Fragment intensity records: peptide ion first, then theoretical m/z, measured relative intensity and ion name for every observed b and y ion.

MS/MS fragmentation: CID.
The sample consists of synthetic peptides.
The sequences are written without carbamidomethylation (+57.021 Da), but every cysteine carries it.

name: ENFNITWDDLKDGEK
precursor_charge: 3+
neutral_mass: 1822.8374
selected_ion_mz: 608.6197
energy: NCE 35
mzs: [244.093, 276.155, 333.177, 345.195, 391.161, 402.709, 448.204, 460.222, 505.204, 553.262, 576.299, 603.786, 618.288, 660.328, 689.383, 717.349, 719.336, 746.341, 790.883, 804.410, 839.373, 847.905, 905.415, 919.437, 1020.442, 1105.516, 1135.469, 1206.564]
intensities: [3, 1, 21, 14, 2, 14, 10, 26, 1, 76, 11, 36, 3, 85, 11, 100, 2, 1, 66, 61, 1, 4, 1, 61, 1, 1, 1, 1]
annotation: ["b2+", "y2+", "y3+", "y6++", "b3+", "y7++", "y4+", "y8++", "b4+", "y9++", "y5+", "y10++", "b5+", "y11++", "y6+", "y12++", "b6+", "b12++", "y13++", "y7+", "b14++", "y14++", "b7+", "y8+", "b8+", "y9+", "b9+", "y10+"]

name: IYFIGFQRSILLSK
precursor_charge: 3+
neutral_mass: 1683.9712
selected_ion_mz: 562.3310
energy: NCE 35
mzs: [230.660, 234.145, 277.155, 287.202, 347.229, 408.769, 424.223, 460.313, 472.798, 513.282, 537.307, 546.332, 556.798, 573.397, 574.843, 594.329, 613.340, 631.385, 660.429, 669.882, 704.919, 726.424, 741.397, 786.451, 816.530, 869.456, 1025.557, 1148.679, 1338.757]
intensities: [1, 1, 11, 1, 1, 1, 3, 1, 1, 1, 3, 2, 1, 1, 13, 1, 1, 12, 1, 1, 100, 1, 1, 14, 1, 1, 1, 1, 1]
annotation: ["y4++", "y2+", "b2+", "y5++", "y3+", "y7++", "b3+", "y4+", "y8++", "b8++", "b4+", "y9++", "b9++", "y5+", "y10++", "b5+", "b10++", "y11++", "y6+", "b11++", "y12++", "b12++", "b6+", "y13++", "y7+", "b7+", "b8+", "y10+", "b11+"]

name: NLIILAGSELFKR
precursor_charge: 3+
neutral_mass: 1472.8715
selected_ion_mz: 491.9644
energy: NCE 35
mzs: [175.119, 225.645, 228.134, 282.187, 303.214, 341.218, 346.708, 390.224, 418.735, 450.282, 454.253, 454.302, 510.795, 563.366, 567.338, 567.386, 623.880, 638.424, 650.387, 680.422, 692.409, 695.445, 779.441, 782.477, 836.462, 907.500, 911.520, 1020.584]
intensities: [1, 1, 9, 1, 1, 11, 1, 1, 3, 1, 6, 6, 7, 1, 29, 29, 100, 2, 1, 2, 1, 1, 1, 1, 1, 1, 1, 1]
annotation: ["y1+", "y3++", "b2+", "y4++", "y2+", "b3+", "y5++", "y6++", "y7++", "y3+", "y8++", "b4+", "y9++", "y4+", "y10++", "b5+", "y11++", "b6+", "b12++", "y12++", "y5+", "b7+", "y6+", "b8+", "y7+", "y8+", "b9+", "y9+"]

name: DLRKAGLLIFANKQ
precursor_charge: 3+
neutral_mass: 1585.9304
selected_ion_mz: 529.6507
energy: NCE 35
mzs: [195.111, 229.118, 257.161, 275.171, 292.679, 304.164, 321.190, 360.706, 377.732, 385.219, 389.214, 417.248, 434.274, 460.251, 473.790, 490.816, 502.300, 513.314, 564.350, 584.352, 599.869, 601.866, 607.320, 641.373, 656.890, 679.917, 720.938, 736.459, 754.457, 833.488, 867.541, 946.572, 980.625, 1003.594, 1074.631, 1127.693, 1198.731, 1312.774]
intensities: [1, 2, 1, 3, 1, 4, 1, 4, 7, 5, 8, 2, 48, 27, 1, 100, 2, 5, 16, 3, 13, 1, 80, 2, 13, 1, 90, 1, 14, 5, 12, 1, 6, 1, 1, 1, 1, 1]
annotation: ["y3++", "b2+", "b4++", "y2+", "b5++", "y5++", "b6++", "y6++", "b7++", "b3+", "y3+", "y7++", "b8++", "y4+", "y8++", "b9++", "y9++", "b4+", "b10++", "b5+", "b11++", "y11++", "y5+", "b6+", "b12++", "y12++", "b13++", "y13++", "b7+", "y7+", "b8+", "y8+", "b9+", "y9+", "y10+", "b10+", "b11+", "b12+"]

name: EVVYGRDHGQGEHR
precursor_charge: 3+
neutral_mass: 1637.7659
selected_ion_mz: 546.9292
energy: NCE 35
mzs: [175.119, 221.114, 229.118, 249.625, 312.178, 328.187, 342.165, 352.690, 410.694, 441.220, 468.208, 478.733, 491.250, 498.242, 507.244, 546.258, 548.271, 571.273, 574.769, 599.784, 626.300, 656.300, 664.305, 683.322, 704.373, 705.835, 732.834, 755.369, 819.400, 820.381, 935.408, 956.458, 1013.480, 1141.538, 1198.560, 1311.594, 1327.603]
intensities: [4, 1, 8, 1, 23, 3, 7, 1, 19, 1, 1, 4, 1, 14, 2, 1, 1, 4, 21, 1, 4, 79, 13, 12, 1, 100, 9, 2, 3, 4, 1, 1, 1, 1, 1, 1, 1]
annotation: ["y1+", "y3++", "b2+", "y4++", "y2+", "b3+", "y6++", "b6++", "y7++", "y3+", "y8++", "b8++", "b4+", "y4+", "b9++", "y9++", "b5+", "b10++", "y10++", "b11++", "y5+", "y11++", "b12++", "y6+", "b6+", "y12++", "b13++", "y13++", "b7+", "y7+", "y8+", "b8+", "b9+", "b10+", "b11+", "y11+", "b12+"]

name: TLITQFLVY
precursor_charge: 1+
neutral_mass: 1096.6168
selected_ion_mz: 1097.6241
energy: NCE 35
mzs: [328.223, 394.234, 429.271, 541.302, 557.329, 669.361, 704.398, 770.408, 817.482, 883.492, 916.550]
intensities: [1, 1, 1, 1, 3, 7, 11, 9, 23, 1, 100]
annotation: ["b3+", "y3+", "b4+", "y4+", "b5+", "y5+", "b6+", "y6+", "b7+", "y7+", "b8+"]

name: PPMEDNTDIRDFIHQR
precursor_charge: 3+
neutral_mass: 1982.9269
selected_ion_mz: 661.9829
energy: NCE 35
mzs: [195.113, 220.622, 277.164, 303.178, 326.153, 350.698, 408.212, 440.236, 455.196, 486.262, 542.804, 553.320, 570.223, 600.318, 642.780, 650.841, 684.266, 700.389, 707.863, 716.314, 765.376, 772.856, 785.313, 815.416, 829.898, 841.386, 895.418, 900.340, 905.415, 943.944, 971.517, 1013.424, 1084.601, 1199.628, 1431.621, 1544.705]
intensities: [1, 1, 1, 1, 1, 1, 1, 1, 1, 1, 100, 1, 3, 1, 4, 1, 1, 2, 3, 1, 2, 1, 1, 1, 4, 1, 5, 35, 2, 11, 1, 1, 1, 1, 1, 1]
annotation: ["b2+", "y3++", "y4++", "y2+", "b3+", "y5++", "y6++", "y3+", "b4+", "y7++", "y8++", "y4+", "b5+", "y9++", "b11++", "y10++", "b6+", "y5+", "y11++", "b12++", "y12++", "b13++", "b7+", "y6+", "y13++", "b14++", "y14++", "b8+", "b15++", "y15++", "y7+", "b9+", "y8+", "y9+", "b12+", "b13+"]

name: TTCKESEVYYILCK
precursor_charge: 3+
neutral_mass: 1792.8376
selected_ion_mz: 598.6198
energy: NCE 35
mzs: [203.103, 246.118, 267.159, 307.143, 348.691, 354.155, 363.133, 418.676, 420.228, 430.223, 468.211, 479.757, 491.228, 533.312, 544.278, 549.742, 587.794, 620.271, 631.274, 652.316, 687.816, 696.375, 707.303, 716.363, 744.358, 796.378, 824.373, 836.345, 846.902, 859.438, 935.414, 958.507, 1087.549, 1098.477, 1174.581, 1261.541, 1374.625, 1487.709]
intensities: [4, 1, 1, 16, 10, 1, 2, 9, 42, 32, 34, 20, 6, 62, 1, 66, 1, 4, 30, 1, 23, 100, 4, 2, 24, 59, 20, 29, 3, 72, 43, 7, 1, 12, 1, 4, 1, 1]
annotation: ["b2+", "b4++", "y4++", "y2+", "y5++", "b6++", "b3+", "b7++", "y3+", "y6++", "b8++", "y7++", "b4+", "y4+", "y8++", "b9++", "y9++", "b5+", "b10++", "y10++", "b11++", "y5+", "b6+", "y11++", "b12++", "y12++", "b13++", "b7+", "y13++", "y6+", "b8+", "y7+", "y8+", "b9+", "y9+", "b10+", "b11+", "b12+"]

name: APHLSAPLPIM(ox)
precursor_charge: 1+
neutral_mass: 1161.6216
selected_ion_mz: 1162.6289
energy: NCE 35
mzs: [376.190, 419.240, 489.274, 506.272, 577.309, 586.327, 657.364, 674.362, 744.396, 787.446, 857.480, 884.499, 994.539, 997.583, 1091.592]
intensities: [6, 1, 1, 2, 10, 18, 6, 1, 6, 25, 3, 1, 100, 33, 1]
annotation: ["y3+", "b4+", "y4+", "b5+", "b6+", "y5+", "y6+", "b7+", "y7+", "b8+", "y8+", "b9+", "y9+", "b10+", "y10+"]

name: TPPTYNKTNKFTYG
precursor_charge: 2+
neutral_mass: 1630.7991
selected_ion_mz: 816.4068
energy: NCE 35
mzs: [239.103, 296.160, 340.150, 397.208, 401.708, 415.706, 452.232, 487.219, 509.254, 560.271, 573.301, 615.314, 618.306, 646.835, 668.830, 674.314, 697.359, 717.357, 729.357, 765.883, 778.891, 802.409, 830.404, 903.457, 958.499, 1017.500, 1072.542, 1145.595, 1235.605, 1292.663, 1336.653, 1393.711, 1433.706]
intensities: [2, 2, 3, 3, 1, 1, 2, 7, 2, 9, 7, 8, 6, 40, 2, 10, 78, 90, 8, 74, 100, 9, 6, 4, 7, 6, 17, 21, 7, 5, 7, 1, 39]
annotation: ["y2+", "b3+", "y3+", "b4+", "b7++", "y7++", "b8++", "y4+", "b9++", "b5+", "b10++", "y5+", "y10++", "b11++", "y11++", "b6+", "b12++", "y12++", "y6+", "y13++", "b13++", "b7+", "y7+", "b8+", "y8+", "b9+", "y9+", "b10+", "y10+", "b11+", "y11+", "b12+", "y12+"]

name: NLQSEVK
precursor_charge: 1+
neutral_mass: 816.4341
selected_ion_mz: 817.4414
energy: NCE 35
mzs: [246.181, 356.193, 375.224, 443.225, 462.256, 572.267, 590.314, 671.336, 703.398]
intensities: [9, 59, 15, 19, 100, 97, 52, 62, 41]
annotation: ["y2+", "b3+", "y3+", "b4+", "y4+", "b5+", "y5+", "b6+", "y6+"]

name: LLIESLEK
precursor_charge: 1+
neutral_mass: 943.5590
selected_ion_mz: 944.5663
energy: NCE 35
mzs: [276.155, 340.259, 389.239, 469.302, 476.271, 556.334, 605.314, 669.418, 718.398, 798.461]
intensities: [8, 8, 37, 36, 86, 100, 65, 43, 70, 46]
annotation: ["y2+", "b3+", "y3+", "b4+", "y4+", "b5+", "y5+", "b6+", "y6+", "b7+"]

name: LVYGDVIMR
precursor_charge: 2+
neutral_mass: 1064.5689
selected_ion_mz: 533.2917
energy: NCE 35
mzs: [175.119, 213.160, 306.159, 317.173, 376.223, 419.243, 427.215, 433.245, 518.312, 548.271, 633.339, 647.340, 690.360, 760.424, 853.424, 891.464, 952.492]
intensities: [25, 26, 5, 3, 15, 21, 45, 12, 60, 7, 7, 7, 22, 6, 100, 19, 2]
annotation: ["y1+", "b2+", "y2+", "y5++", "b3+", "y3+", "y7++", "b4+", "y4+", "b5+", "y5+", "b6+", "y6+", "b7+", "y7+", "b8+", "y8+"]

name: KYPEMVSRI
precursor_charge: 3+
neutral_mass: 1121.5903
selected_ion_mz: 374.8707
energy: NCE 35
mzs: [132.102, 188.121, 195.113, 237.655, 259.634, 288.203, 292.166, 303.176, 325.154, 374.689, 375.235, 389.218, 416.223, 418.205, 474.303, 496.255, 518.261, 605.344, 649.301, 734.387, 748.370]
intensities: [4, 2, 2, 53, 9, 11, 4, 32, 24, 1, 1, 2, 2, 8, 100, 21, 84, 9, 75, 1, 1]
annotation: ["y1+", "y3++", "b3++", "y4++", "b4++", "y2+", "b2+", "y5++", "b5++", "b6++", "y3+", "b3+", "y7++", "b7++", "y4+", "b8++", "b4+", "y5+", "b5+", "y6+", "b6+"]